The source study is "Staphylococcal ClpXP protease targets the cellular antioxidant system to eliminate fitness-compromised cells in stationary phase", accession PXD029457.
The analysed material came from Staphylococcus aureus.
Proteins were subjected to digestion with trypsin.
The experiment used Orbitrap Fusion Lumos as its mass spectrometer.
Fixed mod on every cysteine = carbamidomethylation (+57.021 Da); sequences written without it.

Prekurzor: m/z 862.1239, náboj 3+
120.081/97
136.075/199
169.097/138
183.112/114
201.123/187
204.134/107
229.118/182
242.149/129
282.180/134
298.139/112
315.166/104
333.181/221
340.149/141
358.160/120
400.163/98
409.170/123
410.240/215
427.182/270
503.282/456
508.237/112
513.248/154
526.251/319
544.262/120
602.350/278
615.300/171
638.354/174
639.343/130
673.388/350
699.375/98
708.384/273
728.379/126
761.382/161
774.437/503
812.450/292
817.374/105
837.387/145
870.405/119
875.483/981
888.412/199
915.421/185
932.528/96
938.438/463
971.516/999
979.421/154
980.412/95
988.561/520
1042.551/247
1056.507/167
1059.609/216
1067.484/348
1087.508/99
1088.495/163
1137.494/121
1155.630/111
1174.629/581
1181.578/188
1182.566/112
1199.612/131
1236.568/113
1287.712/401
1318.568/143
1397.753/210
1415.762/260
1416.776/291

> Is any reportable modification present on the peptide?
Yes, the following: acetylation on K21.

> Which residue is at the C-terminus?
Lysine (K)

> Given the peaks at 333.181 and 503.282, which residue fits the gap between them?
Gap 170.101: lysine (K) with acetylation, residue mass 170.106.

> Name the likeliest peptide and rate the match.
{"EVESVICAPAIQLDALTTAVK(+42.01)EGK": "90%"}

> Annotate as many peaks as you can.
y_2+ = 204.134, y_3+ = 333.181, y_4+ = 503.282, y_5+ = 602.350, y_6+ = 673.388, y_7+ = 774.437, y_8+ = 875.483, y_9+ = 988.561, y_10+ = 1059.609, y_11+ = 1174.629, y_12+ = 1287.712, y_13+ = 1415.762, y_13++ = 708.384, b_2+ = 229.118, b_3+ = 358.160, b_5+ = 544.262, b_7+ = 817.374, b_8+ = 888.412, b_10+ = 1056.507, y_3-H2O+ = 315.166, y_13-H2O+ = 1397.753, b_3-H2O+ = 340.149, b_4-H2O+ = 427.182, b_5-H2O+ = 526.251, b_8-H2O+ = 870.405, a_2+ = 201.123, int(AP) = 169.097, int(IQ) = 242.149, int(PAI) = 282.180, int(CAPA) = 400.163, int(PAIQ) = 410.240, int(PAIQLD) = 638.354, y_13+ isotope = 1416.776

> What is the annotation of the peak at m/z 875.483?
The signal at m/z 875.483 corresponds to y_8+, namely the last 8 residues (TTAVKEGK), charge 1+.